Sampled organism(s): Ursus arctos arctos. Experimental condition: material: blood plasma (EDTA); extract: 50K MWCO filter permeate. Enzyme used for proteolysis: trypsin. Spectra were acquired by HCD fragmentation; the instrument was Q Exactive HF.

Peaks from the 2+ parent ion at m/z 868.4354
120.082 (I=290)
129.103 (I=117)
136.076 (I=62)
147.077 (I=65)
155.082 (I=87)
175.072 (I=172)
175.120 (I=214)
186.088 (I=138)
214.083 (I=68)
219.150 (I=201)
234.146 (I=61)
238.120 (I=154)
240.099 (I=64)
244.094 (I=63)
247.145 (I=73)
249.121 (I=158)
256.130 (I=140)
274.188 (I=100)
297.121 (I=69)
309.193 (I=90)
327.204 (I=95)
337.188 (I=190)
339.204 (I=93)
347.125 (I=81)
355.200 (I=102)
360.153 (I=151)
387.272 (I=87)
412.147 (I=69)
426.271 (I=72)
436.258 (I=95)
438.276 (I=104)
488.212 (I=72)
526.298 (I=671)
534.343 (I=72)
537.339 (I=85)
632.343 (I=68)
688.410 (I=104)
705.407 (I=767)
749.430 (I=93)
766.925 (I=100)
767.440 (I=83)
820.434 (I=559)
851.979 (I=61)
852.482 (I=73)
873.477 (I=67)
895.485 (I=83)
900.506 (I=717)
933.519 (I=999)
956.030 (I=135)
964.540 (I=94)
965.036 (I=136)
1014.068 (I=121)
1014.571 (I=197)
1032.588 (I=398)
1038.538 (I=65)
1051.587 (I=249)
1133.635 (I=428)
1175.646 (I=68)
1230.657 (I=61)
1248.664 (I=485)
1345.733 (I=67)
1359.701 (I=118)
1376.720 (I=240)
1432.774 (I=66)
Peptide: SSGQQDTVLDGNFIVR
P(correct): 0.99
PTMs: none
Molecular formula: C73H118N22O27
Theoretical neutral mass: 1734.8537 Da
Precursor mass error: +1.5 ppm
Matched intensity: 52%
Bonds covered: 12 of 15
Neutral mass: 1734.856 Da
Order taken from the database: G3-Q4, G11-N12
Labelled peaks:
  175.120 y(1)
  274.188 y(2)
  387.272 y(3)
  534.343 y(4)
  705.407 y(6)
  820.434 y(7)
  933.519 y(8)
  1032.588 y(9)
  1133.635 y(10)
  1248.664 y(11)
  1376.720 y(12)
  175.072 b(2)
  360.153 b(4)
  488.212 b(5)
  1014.571 y(9)-H2O
  1230.657 y(11)-H2O
  1359.701 y(12)-NH3
  214.083 b(3)-H2O
  147.077 a(2)
  186.088 int. GQ
  244.094 int. QD
  120.082 F immonium